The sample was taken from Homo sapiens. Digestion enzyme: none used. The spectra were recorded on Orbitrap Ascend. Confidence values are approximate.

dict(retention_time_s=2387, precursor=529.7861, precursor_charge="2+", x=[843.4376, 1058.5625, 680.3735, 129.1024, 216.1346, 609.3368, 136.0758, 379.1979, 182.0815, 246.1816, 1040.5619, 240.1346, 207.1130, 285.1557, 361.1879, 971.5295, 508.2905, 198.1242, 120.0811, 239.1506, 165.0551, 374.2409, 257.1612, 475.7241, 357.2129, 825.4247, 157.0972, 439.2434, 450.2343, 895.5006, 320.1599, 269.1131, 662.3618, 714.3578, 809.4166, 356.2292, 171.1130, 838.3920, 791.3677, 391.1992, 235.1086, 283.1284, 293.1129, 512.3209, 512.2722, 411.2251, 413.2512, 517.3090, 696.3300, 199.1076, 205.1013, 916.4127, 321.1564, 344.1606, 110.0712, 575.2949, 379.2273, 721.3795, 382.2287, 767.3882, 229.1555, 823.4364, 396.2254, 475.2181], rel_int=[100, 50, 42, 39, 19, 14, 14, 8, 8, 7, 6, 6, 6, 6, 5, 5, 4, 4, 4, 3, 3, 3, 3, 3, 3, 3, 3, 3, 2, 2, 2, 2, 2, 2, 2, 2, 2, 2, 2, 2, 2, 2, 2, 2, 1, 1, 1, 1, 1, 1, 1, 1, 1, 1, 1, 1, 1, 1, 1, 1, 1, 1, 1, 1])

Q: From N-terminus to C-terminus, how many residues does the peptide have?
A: It contains 9 residues.

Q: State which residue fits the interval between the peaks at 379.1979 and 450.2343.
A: The gap amounts to 71.0364; the matching residue is alanine (A) at residue mass 71.0371.

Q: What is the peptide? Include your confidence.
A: SKYATGIRY (secure, 99%)

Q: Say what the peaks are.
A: 182.0815: y1, 508.2905: y4, 609.3368: y5, 680.3735: y6, 843.4376: y7, 971.5295: y8, 216.1346: b2, 379.1979: b3, 450.2343: b4, 321.1564: y2-NH3, 662.3618: y6-H2O, 825.4247: y7-H2O, 198.1242: b2-H2O, 199.1076: b2-NH3, 361.1879: b3-H2O, 1058.5625: p, 171.1130: int GI, 207.1130: int YA-CO, 235.1086: int YA, 136.0758: Imm-Y